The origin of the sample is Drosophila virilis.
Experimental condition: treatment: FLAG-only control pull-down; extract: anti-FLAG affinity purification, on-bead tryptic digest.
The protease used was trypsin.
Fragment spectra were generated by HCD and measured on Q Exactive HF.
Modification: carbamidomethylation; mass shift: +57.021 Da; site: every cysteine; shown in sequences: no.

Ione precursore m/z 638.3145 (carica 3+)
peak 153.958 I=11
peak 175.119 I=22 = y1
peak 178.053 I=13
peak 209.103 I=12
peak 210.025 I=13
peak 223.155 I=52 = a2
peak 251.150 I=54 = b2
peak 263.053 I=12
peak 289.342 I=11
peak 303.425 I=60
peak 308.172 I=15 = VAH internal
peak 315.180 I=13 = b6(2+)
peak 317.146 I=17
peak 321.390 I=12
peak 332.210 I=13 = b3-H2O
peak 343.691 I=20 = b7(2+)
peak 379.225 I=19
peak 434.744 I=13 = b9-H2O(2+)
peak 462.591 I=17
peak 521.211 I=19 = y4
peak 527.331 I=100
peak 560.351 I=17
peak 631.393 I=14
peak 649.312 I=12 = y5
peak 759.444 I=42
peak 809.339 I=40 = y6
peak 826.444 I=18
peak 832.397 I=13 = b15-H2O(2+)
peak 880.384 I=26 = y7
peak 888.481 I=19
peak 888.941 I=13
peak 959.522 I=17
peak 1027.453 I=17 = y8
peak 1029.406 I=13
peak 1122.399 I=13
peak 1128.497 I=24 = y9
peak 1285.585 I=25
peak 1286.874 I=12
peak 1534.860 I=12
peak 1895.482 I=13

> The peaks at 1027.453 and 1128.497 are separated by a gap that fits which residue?
A residue mass of 101.048, that of threonine (T), matches the observed gap of 101.044.

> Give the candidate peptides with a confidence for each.
HLVAHAGVTFACKECGR - secure, 99%

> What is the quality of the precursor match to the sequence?
From the calculated m/z, 638.3138, an error of +1.1 ppm follows.

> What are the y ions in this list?
y1, y4, y5, y6, y7, y8 and y9.

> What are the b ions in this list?
b2, b6 and b7.

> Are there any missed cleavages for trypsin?
Count: 1. Location: after K13.